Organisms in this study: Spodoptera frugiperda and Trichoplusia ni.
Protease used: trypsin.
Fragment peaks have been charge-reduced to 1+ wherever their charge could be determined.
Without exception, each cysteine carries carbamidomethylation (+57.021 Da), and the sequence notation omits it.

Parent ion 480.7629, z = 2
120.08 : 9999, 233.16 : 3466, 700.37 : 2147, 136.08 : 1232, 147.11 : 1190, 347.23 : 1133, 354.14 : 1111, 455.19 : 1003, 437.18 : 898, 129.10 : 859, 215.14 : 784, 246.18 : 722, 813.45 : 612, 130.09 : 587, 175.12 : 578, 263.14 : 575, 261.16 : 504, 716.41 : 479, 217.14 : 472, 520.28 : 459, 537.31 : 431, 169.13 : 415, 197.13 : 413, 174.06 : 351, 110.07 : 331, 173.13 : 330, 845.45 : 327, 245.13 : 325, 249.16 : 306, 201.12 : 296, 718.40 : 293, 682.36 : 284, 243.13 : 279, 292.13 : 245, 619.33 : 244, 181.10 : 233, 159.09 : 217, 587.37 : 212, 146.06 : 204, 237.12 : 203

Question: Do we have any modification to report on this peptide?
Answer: Nope.

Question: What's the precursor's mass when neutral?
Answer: Evaluating 2 × (m/z − 1.00728) gives 959.511 Da.

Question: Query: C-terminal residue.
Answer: Lysine (K)

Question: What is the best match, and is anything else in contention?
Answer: FIYYLNK (strong)

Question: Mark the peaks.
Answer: 120.08 -> imm. F | 129.10 -> y1-H2O | 130.09 -> y1-NH3 | 136.08 -> imm. Y | 147.11 -> y1 | 233.16 -> a2 | 261.16 -> b2 | 520.28 -> y4-NH3 | 537.31 -> y4 | 682.36 -> b5-H2O | 700.37 -> b5 | 813.45 -> y6

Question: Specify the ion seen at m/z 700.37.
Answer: m/z 700.37, ion b5, the first 5 residues (FIYYL), charge 1+.

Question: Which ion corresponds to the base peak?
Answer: You are looking at imm. F at m/z 120.08, which corresponds to the immonium ion of phenylalanine.